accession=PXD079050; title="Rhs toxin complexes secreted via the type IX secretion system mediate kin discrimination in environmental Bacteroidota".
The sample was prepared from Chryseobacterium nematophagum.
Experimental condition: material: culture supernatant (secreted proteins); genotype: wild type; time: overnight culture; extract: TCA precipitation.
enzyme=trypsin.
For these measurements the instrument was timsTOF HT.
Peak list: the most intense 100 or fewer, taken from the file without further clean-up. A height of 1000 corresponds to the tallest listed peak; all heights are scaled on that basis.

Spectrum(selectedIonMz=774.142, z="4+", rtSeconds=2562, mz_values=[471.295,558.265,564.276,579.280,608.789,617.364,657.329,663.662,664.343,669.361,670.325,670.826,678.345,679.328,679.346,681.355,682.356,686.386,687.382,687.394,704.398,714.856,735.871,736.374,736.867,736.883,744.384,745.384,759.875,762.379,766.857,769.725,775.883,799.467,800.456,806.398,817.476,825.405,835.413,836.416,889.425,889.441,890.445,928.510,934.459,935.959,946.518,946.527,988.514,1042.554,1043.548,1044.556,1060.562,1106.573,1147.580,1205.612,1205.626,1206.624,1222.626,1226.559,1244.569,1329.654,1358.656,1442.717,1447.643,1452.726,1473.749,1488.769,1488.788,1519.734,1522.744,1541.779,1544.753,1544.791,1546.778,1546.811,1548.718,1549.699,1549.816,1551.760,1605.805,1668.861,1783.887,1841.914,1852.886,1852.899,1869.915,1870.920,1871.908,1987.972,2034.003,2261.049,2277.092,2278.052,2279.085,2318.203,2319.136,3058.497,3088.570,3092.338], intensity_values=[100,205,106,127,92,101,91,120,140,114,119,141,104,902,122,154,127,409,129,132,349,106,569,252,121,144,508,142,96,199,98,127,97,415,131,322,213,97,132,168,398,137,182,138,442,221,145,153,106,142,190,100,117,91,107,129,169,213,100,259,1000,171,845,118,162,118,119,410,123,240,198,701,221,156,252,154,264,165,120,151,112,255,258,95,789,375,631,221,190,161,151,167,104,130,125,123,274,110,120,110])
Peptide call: HTHKVDGNPEEILAQNSYNELSQLQTK
Chance of being right: 99%
PTMs: none | Monoisotopic mass: 3092.5163 Da | Bond coverage: 15 of 26 | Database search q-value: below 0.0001 | Taxon: Chryseobacterium nematophagum | Residues the ladder does not order: H1-G7, P9-E10, Q23-K27
Fragment ions: 617.364 [y5], 704.398 [y6], 817.476 [y7], 946.518 [y8], 1060.562 [y9], 2319.136 [y20], 889.425 [b8], 558.265 [b10++], 1244.569 [b11], 679.328 [b12++], 735.871 [b13++], 1541.779 [b14], 835.413 [b15++], 1783.887 [b16], 935.959 [b17++], 2034.003 [b18], 2277.092 [b20], 471.295 [y4-H2O], 686.386 [y6-H2O], 799.467 [y7-H2O], 800.456 [y7-NH3], 928.510 [y8-H2O], 1042.554 [y9-H2O], 1043.548 [y9-NH3], 1205.612 [y10-H2O], 1206.624 [y10-NH3], 1605.805 [y14-H2O], 1226.559 [b11-H2O], 670.325 [b12-H2O++], 670.826 [b12-NH3++], 1452.726 [b13-H2O], 762.379 [b14-H2O++], 1852.899 [b17-H2O], 687.394 [y6-H2O 13C], 736.374 [b13++ 13C], 736.883 [b13++ 13C2], 1044.556 [y9-NH3 13C]